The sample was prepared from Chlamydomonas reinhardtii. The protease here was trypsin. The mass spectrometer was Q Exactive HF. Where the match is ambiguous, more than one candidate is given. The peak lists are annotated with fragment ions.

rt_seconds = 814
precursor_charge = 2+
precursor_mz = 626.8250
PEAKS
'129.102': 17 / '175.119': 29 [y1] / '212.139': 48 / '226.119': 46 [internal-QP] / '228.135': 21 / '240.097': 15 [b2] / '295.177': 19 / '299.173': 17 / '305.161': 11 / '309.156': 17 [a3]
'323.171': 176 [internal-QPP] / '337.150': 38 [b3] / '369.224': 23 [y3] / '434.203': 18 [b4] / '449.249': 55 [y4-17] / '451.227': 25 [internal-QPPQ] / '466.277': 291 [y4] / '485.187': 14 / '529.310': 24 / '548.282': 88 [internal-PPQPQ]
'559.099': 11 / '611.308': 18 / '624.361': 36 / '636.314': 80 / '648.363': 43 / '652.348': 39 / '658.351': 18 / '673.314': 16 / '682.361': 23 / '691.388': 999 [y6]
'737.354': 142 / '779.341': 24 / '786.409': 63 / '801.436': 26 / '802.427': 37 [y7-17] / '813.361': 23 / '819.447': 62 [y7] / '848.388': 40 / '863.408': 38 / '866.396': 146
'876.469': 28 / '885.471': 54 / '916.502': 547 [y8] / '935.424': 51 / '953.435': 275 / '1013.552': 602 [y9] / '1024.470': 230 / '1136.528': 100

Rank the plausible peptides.
[Gln->pyro-Glu]-QQPPQPQPPPR, very strong, 99%

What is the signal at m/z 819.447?
The peak at m/z 819.447 is the ion y7, which here means the last 7 residues (QPQPPPR), charge 1+.